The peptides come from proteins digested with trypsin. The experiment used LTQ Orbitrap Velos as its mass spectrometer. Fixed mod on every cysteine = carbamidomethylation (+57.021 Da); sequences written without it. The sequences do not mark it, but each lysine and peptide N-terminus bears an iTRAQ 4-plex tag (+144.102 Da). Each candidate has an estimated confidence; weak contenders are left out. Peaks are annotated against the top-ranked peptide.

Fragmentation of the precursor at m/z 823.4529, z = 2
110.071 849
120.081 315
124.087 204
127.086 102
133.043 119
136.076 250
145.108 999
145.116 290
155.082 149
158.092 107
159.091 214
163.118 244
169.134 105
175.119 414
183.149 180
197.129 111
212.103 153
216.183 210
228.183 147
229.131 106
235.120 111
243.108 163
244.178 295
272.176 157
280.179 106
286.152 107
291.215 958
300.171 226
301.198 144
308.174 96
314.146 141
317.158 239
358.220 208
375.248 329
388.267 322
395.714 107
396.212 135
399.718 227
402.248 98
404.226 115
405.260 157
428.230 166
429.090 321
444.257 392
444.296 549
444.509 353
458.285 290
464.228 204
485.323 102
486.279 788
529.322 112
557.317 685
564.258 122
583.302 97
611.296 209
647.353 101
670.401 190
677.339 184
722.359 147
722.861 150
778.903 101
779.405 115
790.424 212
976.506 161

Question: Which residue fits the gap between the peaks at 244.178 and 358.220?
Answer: The gap comes to 114.042. The residue that fits is asparagine (N), residue mass 114.043.

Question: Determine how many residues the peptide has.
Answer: 13 residues in total.

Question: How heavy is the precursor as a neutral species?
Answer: 1644.891 Da; that is (m/z − 1.00728) times 2.

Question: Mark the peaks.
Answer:
mz,ion
175.119,y1 +R
404.226,y4 +TGA
564.258,y5 +C
677.339,y6 +L
790.424,y7 +L
395.714,y7++
976.506,y8 +W
244.178,b1 +V
358.220,b2 +N
486.279,b3 +Q
557.317,b4 +A
670.401,b5 +I
158.092,y1-NH3
229.131,y2-NH3
286.152,y3-NH3
216.183,a1
458.285,a3
529.322,a4
314.146,internal-NQA
133.043,imm(C(cam))
159.091,imm(W)

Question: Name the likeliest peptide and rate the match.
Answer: VNQAIWLLCTGAR (0.99)

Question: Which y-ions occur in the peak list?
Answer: y1, y4, y5, y6, y7 and y8.

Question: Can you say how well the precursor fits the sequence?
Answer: theoretical_mz=823.4519; error=+1.3 ppm.